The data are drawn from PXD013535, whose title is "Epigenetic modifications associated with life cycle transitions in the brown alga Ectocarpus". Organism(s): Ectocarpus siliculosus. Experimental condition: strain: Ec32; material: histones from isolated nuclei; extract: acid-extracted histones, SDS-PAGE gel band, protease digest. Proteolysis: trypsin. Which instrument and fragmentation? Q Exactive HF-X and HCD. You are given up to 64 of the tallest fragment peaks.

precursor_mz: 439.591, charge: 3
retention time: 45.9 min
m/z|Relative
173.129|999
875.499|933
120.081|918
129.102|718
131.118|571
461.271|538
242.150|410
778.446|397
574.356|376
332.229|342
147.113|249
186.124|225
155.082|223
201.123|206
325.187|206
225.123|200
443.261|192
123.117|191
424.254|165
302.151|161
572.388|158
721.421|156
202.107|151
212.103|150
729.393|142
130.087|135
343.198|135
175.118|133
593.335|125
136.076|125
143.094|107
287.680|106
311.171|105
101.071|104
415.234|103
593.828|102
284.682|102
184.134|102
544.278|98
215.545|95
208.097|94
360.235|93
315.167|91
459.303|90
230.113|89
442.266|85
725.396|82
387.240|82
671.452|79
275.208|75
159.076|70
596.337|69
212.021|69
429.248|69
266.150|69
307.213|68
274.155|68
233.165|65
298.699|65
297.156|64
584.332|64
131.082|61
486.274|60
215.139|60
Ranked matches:
1. LQTVPGFIEGKK	99%
Chemical formula: C61H101N15O17
Matched intensity: 75%
Organism: Ectocarpus siliculosus
Residues whose order the peaks leave open: L1-Q2
Annotation: immonium Q (101.071); immonium F (120.081); y1-H2O+ (129.102); y1-NH3+ (130.087); y1+ (147.113); int PG (155.082); int TV-CO (173.129); int GK (186.124); int TV (201.123); int QT-H2O (212.103); b2-NH3+ (225.123); int QT (230.113); b2+ (242.150); y2+ (275.208); y5++ (287.680); int EGK-H2O (297.156); int PGF (302.151); int EGK (315.167); b3-H2O+ (325.187); y3+ (332.229); b3+ (343.198); int PGFI (415.234); b4-H2O+ (424.254); y8-H2O++ (429.248); b4+ (442.266); y4-H2O+ (443.261); y4+ (461.271); int PGFIE (544.278); y5+ (574.356); y11-H2O++ (593.335); y11-NH3++ (593.828); b6+ (596.337); y6+ (721.421); b7-H2O+ (725.396); y7+ (778.446); y8+ (875.499)
Looks chimeric with: KKVWVSAGDIVLVGKR/4 at m/z 439.52, with y1+ (175.118); y3+ (360.235); y4+ (459.303); y5+ (572.388); y6+ (671.452)